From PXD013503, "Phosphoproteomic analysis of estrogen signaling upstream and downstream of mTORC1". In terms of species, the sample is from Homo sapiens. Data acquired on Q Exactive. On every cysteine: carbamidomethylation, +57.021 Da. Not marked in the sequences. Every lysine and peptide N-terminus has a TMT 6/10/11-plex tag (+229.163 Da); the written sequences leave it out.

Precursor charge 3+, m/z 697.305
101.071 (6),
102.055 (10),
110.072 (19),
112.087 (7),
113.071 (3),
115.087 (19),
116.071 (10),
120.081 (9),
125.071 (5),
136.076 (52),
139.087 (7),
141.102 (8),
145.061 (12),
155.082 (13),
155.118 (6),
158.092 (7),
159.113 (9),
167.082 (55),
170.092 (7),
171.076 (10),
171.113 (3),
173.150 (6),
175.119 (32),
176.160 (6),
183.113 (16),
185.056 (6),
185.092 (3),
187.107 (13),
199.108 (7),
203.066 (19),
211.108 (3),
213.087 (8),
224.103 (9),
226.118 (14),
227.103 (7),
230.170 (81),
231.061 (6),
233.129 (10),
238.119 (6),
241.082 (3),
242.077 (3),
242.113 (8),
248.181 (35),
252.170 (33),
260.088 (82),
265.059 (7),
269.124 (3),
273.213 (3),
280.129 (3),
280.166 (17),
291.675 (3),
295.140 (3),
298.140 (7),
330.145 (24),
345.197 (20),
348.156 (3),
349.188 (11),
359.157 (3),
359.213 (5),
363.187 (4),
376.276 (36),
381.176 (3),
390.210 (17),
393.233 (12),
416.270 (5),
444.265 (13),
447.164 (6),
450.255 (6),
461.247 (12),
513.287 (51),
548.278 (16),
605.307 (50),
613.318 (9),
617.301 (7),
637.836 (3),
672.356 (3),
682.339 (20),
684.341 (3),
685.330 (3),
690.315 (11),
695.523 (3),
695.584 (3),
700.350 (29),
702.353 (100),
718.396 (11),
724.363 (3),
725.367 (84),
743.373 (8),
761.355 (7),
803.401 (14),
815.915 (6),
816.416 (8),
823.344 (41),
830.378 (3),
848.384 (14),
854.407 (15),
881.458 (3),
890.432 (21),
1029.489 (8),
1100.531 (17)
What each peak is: [(175.119, "y1"), (390.210, "y4"), (461.247, "y5"), (548.278, "y6"), (702.353, "y8"), (803.401, "y9"), (890.432, "y10"), (345.197, "b1"), (444.265, "b2"), (823.344, "b5"), (158.092, "y1-NH3"), (684.341, "y8-H2O"), (685.330, "y8-NH3"), (513.287, "b3-H3PO4"), (725.367, "b5-H3PO4"), (416.270, "a2"), (224.103, "internal-PGS-H2O"), (242.113, "internal-PGS"), (112.087, "Imm-R-NH3"), (230.170, "cleaved tag")]
Assignment: DVS(+79.97)PDPS(+79.97)LSTPGSAGSAR (95%)
Modified residues: phosphorylation on S3 and phosphorylation on S7; Taxon: Homo sapiens; Observed mass: 2088.893 Da; Order not shown by the fragments: S3-D5, P6-L8, P11-G12, G15-A17